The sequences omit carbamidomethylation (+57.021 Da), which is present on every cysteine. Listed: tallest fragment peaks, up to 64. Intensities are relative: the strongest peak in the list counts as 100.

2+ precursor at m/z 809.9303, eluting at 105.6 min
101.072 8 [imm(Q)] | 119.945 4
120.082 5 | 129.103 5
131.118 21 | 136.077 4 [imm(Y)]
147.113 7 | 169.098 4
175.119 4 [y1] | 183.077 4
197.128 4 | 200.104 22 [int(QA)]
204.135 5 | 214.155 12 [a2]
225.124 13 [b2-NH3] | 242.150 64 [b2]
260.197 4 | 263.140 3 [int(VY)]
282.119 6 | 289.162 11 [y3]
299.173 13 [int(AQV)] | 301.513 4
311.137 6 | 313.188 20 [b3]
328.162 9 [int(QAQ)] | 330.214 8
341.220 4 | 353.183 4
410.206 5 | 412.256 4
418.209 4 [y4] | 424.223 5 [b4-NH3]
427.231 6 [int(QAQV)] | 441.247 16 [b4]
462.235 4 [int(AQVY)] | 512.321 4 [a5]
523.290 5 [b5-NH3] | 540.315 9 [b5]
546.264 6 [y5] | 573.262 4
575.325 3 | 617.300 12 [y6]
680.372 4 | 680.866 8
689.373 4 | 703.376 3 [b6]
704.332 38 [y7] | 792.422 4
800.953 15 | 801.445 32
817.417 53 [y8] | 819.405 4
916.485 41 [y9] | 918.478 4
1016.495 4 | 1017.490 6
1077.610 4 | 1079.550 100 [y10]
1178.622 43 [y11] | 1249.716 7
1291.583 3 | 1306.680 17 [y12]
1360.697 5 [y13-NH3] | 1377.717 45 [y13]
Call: LQAQVYVLSAQEGGR
Posterior probability: 99%
Elemental formula: C70H115N21O23
Monoisotopic mass: 1617.8475 Da
Matched intensity: 74%
Bonds covered: 12 of 14
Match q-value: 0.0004
Species: Gallus gallus
Observed mass: 1617.846 Da
Residues whose order the peaks leave open: L1-Q2

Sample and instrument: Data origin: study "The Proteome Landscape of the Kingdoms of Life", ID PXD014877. Experimental condition: organism: Gallus gallus; fraction: high-pH fraction 7. Enzyme: trypsin. Which instrument and fragmentation? Q Exactive and HCD.